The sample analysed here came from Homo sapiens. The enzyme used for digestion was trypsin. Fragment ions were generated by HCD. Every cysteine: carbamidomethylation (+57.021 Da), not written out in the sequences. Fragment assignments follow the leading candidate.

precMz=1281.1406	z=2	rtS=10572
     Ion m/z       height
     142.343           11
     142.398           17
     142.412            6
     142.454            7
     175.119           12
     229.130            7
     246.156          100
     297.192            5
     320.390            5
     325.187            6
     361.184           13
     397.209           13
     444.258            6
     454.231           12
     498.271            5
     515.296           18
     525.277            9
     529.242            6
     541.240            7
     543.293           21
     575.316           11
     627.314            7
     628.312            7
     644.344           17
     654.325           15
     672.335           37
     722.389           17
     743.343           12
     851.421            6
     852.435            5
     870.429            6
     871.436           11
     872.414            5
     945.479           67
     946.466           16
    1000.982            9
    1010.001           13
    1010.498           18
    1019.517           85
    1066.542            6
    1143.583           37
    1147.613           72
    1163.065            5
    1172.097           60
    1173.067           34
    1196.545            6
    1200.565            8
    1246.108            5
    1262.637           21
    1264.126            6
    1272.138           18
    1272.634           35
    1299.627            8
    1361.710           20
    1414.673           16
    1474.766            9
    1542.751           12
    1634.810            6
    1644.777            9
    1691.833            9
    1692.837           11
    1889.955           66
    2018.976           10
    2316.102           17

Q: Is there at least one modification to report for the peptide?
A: The answer is no.

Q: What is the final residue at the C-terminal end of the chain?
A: Arginine, i.e. R.

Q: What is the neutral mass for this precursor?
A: Neutral mass: 2560.267 Da; formula: (m/z − 1.00728) × 2.

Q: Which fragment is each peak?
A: 175.119 [y1], 229.130 [y2-NH3], 246.156 [y2], 297.192 [internal KPA], 325.187 [internal GPGL], 361.184 [y3], 397.209 [internal PGLE], 515.296 [a6], 525.277 [b6-H2O], 529.242 [internal PTGCI], 543.293 [b6], 575.316 [y5], 628.312 [internal PTGCIV], 644.344 [a7], 654.325 [b7-H2O], 672.335 [b7], 722.389 [y6], 851.421 [y7], 852.435 [b9-H2O], 870.429 [b9], 945.479 [y17²⁺], 1000.982 [y18-H2O²⁺], 1010.001 [y18²⁺], 1010.498 [y18²⁺+i], 1019.517 [y9], 1066.542 [y19²⁺], 1143.583 [y21²⁺], 1147.613 [y10], 1163.065 [y22-H2O²⁺], 1172.097 [y22²⁺], 1200.565 [b12], 1262.637 [y11], 1272.138 [parent-H2O²⁺], 1272.634 [parent-NH3²⁺], 1299.627 [b13], 1361.710 [y12], 1414.673 [b14], 1474.766 [y13], 1542.751 [b15], 1634.810 [y14], 1691.833 [y15], 1692.837 [b17-H2O], 1889.955 [y17], 2018.976 [y18], 2316.102 [b22]

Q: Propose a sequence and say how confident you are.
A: {"AFGPGLEPTGCIVDKPAEFTIDAR": "very strong"}

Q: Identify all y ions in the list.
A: y1, y2, y3, y5, y6, y7, y9, y10, y11, y12, y13, y14, y15, y17, y18, y19, y21 and y22.

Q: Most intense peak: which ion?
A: The identity of the m/z 246.156 peak is y2: the last 2 residues (AR), charge 1+.

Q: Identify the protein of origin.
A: Filamin-C (FLNC, Q14315), residues 672 to 695.